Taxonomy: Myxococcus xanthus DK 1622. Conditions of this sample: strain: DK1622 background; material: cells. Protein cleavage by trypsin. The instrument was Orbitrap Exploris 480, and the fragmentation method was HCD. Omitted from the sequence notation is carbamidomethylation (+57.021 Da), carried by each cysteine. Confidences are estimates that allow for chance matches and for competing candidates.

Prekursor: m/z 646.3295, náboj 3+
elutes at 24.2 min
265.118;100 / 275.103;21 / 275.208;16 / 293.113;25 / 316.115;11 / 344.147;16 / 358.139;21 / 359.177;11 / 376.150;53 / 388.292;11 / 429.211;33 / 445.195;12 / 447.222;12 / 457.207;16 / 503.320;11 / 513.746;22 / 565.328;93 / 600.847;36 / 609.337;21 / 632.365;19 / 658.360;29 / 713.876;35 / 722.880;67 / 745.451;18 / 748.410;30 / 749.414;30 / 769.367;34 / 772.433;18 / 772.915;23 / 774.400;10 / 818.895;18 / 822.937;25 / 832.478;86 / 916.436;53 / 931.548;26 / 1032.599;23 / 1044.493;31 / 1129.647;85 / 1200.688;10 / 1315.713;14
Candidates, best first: {"EYTVEDAPTVSLEDIKK": "very strong, 99%"}
Modified residues: none
Chemical formula: C85H137N19O32
Mass error: -0.5 ppm
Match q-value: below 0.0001
Source protein: Transketolase (tkt, Q1CVV7)
Residues: 89-105
Taxon: Myxococcus xanthus
Order not fixed by the main ion series: E1-Y2, T3-V4
Peak assignments: 265.118 a2, 275.103 b2-18, 275.208 y2, 293.113 b2, 316.115 internal-EDA, 344.147 internal-VED, 376.150 b3-18, 388.292 y3, 445.195 internal-TVED, 503.320 y4, 565.328 y10^2, 600.847 y11^2, 632.365 y5, 658.360 y12^2, 713.876 y13-18^2, 722.880 y13^2, 745.451 y6, 822.937 y15^2, 832.478 y7, 931.548 y8, 1032.599 y9, 1129.647 y10, 1200.688 y11, 1315.713 y12